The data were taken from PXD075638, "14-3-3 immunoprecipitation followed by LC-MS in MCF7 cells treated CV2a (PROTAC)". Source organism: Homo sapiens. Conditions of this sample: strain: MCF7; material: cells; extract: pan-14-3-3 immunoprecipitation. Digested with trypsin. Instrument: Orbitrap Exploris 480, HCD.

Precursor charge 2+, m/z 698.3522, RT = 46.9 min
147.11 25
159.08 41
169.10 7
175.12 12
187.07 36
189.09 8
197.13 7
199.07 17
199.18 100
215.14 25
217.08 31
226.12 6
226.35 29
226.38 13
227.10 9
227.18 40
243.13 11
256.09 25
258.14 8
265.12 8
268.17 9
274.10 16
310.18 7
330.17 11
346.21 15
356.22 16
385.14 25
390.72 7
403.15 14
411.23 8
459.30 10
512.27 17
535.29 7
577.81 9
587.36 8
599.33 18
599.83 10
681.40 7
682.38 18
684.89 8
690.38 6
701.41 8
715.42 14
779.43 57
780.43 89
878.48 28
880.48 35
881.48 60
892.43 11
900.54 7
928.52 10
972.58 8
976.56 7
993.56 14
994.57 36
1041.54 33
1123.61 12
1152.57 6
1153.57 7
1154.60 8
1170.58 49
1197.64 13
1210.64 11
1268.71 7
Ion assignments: 147.11 -> y1+, 159.08 -> a2+, 187.07 -> b2+, 256.09 -> b3-H2O+, 268.17 -> internal PAV, 274.10 -> b3+, 310.18 -> y2+, 330.17 -> internal SEL, 385.14 -> b4-H2O+, 403.15 -> b4+, 411.23 -> y3+, 512.27 -> y4+, 682.38 -> y6+, 779.43 -> y7+, 880.48 -> y8+, 993.56 -> y9+
Interpretation: DASELTPAVTTYK 99%
PTMs: none
Chemical formula: C61H98N14O23
Error: -2.2 ppm
Matched intensity: 29%
Bond coverage: 10 of 12
Organism: Streptococcus sp.
Termini: one end was not made by the enzyme